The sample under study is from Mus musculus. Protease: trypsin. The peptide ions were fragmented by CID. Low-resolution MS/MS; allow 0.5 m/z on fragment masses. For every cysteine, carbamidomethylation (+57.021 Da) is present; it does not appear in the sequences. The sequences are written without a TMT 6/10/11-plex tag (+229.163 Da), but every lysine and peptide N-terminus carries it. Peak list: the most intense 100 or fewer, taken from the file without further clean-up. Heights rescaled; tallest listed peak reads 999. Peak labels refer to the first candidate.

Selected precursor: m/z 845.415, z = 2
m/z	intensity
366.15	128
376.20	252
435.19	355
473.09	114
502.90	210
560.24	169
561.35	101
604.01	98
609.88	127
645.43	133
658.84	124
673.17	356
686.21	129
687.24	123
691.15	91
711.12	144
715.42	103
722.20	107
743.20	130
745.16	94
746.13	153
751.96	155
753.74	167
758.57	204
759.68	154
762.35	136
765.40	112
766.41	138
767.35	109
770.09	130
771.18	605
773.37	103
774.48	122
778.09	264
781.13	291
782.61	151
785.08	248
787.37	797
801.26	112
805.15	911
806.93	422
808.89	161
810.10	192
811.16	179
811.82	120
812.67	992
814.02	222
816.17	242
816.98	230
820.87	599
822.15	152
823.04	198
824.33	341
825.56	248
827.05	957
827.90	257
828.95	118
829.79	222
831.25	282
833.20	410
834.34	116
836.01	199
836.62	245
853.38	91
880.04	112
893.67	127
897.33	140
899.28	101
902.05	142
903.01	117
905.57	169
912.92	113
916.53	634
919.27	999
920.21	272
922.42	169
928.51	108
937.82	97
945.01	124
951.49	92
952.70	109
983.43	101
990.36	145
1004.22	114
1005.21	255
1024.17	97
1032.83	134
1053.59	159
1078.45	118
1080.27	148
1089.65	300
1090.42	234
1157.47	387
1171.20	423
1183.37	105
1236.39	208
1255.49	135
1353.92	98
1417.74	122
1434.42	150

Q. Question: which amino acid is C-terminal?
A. Arginine (R)

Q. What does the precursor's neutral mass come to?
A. From (m/z − 1.00728) × 2 we get 1688.815 Da.

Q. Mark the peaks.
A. 435.19 (y3) | 560.24 (b4-H3PO4) | 673.17 (b5-H3PO4) | 743.20 (a5) | 765.40 (y6) | 771.18 (b5) | 822.15 (y7) | 919.27 (y8) | 920.21 (y8 isotope) | 1089.65 (y10) | 1157.47 (b10-H3PO4) | 1236.39 (y11) | 1255.49 (b10) | 1417.74 (b12-H3PO4)

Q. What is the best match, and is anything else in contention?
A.
* GS(+79.97)FGLPGQSDFLR (prob. 0.99)

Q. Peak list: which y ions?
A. y3, y6, y7, y8, y10 and y11.